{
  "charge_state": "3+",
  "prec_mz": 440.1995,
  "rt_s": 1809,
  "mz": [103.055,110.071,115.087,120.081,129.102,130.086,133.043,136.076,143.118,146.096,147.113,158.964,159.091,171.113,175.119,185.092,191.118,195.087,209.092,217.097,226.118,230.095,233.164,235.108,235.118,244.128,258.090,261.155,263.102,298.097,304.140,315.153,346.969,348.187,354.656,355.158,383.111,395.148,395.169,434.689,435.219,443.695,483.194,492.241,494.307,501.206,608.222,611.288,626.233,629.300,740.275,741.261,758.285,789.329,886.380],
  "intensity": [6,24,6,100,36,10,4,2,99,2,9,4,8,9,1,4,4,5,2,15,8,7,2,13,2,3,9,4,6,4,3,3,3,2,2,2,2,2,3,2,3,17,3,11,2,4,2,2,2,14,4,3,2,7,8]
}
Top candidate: GLFDPC[Carbamidomethyl]HGSSNK - 99%
Chemical formula: C55H83N17O19S; Theoretical neutral mass: 1317.5772 Da; Share of listed intensity explained: 81%; Bonds covered: 10 of 11; Source protein: Complement C2 (C2, P21180); Location: 710-721; Species: Mus musculus; Observed mass: 1317.577 Da
Peak identities: 147.113 y1 | 261.155 y2 | 348.187 y3 | 435.219 y4 | 492.241 y5 | 629.300 y6 | 315.153 y6++ | 789.329 y7 | 395.169 y7++ | 886.380 y8 | 443.695 y8++ | 501.206 y9++ | 171.113 b2 | 129.102 y1-H2O | 130.086 y1-NH3 | 244.128 y2-NH3 | 611.288 y6-H2O | 434.689 y8-H2O++ | 143.118 a2 | 195.087 internal-HG | 230.095 internal-PC[Carbamidomethyl]-CO | 235.108 internal-FD-CO | 258.090 internal-PC[Carbamidomethyl] | 263.102 internal-FD | 298.097 internal-C[Carbamidomethyl]H | 395.148 internal-PC[Carbamidomethyl]H | 626.233 internal-PC[Carbamidomethyl]HGSS | 110.071 H immonium | 120.081 F immonium | 133.043 C(cam) immonium

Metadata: The biological material was derived from Mus musculus. Sample details: strain: CD1; material: plasma; extract: heparin-bound fraction; health: normal pancreas. Protein digestion was performed with trypsin. Acquisition instrument: Q Exactive.